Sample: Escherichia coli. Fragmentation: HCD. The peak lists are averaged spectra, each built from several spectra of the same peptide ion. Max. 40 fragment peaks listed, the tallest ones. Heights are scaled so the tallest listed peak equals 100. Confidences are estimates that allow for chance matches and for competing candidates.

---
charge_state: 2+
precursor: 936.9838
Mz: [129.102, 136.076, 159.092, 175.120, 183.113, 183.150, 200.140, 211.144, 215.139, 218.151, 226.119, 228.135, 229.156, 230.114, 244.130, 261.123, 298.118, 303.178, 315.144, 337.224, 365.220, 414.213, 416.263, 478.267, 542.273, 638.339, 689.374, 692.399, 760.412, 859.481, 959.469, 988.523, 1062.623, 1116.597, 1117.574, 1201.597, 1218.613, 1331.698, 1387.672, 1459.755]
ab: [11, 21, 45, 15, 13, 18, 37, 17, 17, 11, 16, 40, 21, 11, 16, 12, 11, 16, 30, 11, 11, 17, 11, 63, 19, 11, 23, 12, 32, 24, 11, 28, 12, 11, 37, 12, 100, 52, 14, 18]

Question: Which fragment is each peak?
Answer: immonium W = 159.092; y1 = 175.120; a2 = 200.140; int IT = 215.139; b2 = 228.135; y3 = 303.178; int WQ = 315.144; b3 = 414.213; y4 = 416.263; b4 = 542.273; y6 = 689.374; y7 = 760.412; y8 = 859.481; y9 = 988.523; y10 = 1117.574; y11-NH3 = 1201.597; y11 = 1218.613; y12 = 1331.698; y13 = 1459.755

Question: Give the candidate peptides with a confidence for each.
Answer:
- LNWQITEEVASWLGAR: 99%

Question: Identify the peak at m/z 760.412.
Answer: The identity of the m/z 760.412 peak is y7: the last 7 residues (ASWLGAR), charge 1+.

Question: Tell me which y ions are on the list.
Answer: y1, y3, y4, y6, y7, y8, y9, y10, y11, y12 and y13.

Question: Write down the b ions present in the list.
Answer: b2, b3 and b4.

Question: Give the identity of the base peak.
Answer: m/z 1218.613 is identified as y11, representing the last 11 residues (TEEVASWLGAR), charge 1+.